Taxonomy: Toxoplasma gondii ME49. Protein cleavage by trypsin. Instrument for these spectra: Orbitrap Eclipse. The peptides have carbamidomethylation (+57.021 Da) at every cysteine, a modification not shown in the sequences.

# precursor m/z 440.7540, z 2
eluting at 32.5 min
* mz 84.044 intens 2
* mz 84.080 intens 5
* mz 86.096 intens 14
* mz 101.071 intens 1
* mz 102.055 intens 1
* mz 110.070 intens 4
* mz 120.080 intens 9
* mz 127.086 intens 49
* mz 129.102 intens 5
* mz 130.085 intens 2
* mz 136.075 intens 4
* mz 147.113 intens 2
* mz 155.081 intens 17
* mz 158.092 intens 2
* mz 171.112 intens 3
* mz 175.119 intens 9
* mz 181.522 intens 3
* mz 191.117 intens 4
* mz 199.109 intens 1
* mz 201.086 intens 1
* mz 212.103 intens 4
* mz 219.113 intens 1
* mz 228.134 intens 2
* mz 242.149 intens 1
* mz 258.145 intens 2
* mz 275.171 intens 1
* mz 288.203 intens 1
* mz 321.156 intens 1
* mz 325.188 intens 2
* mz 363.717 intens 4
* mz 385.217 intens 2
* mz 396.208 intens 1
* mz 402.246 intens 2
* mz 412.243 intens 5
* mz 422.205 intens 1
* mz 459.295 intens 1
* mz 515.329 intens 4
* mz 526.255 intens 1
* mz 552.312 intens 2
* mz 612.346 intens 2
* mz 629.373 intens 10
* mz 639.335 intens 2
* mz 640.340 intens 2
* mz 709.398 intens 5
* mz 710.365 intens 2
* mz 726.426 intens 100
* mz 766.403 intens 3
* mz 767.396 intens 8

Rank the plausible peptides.
- GPPNLNIR [secure, 99%]

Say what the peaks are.
ion	m/z
Imm-L/I	86.096
a2	127.086
b2	155.081
y1-NH3	158.092
y1	175.119
int(PN)	212.103
int(NL)	228.134
y2	288.203
int(PNL)	325.188
y6(2+)	363.717
y3-NH3	385.217
y3	402.246
y7(2+)	412.243
y4	515.329
int(PNLNI)	552.312
y5-NH3	612.346
y5	629.373
y6-NH3	709.398
y6	726.426

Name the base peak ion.
The ion y6 gives the peak at m/z 726.426; it corresponds to the last 6 residues (PNLNIR), charge 1+.

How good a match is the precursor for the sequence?
theoretical_mz=440.7536; error=+0.9 ppm.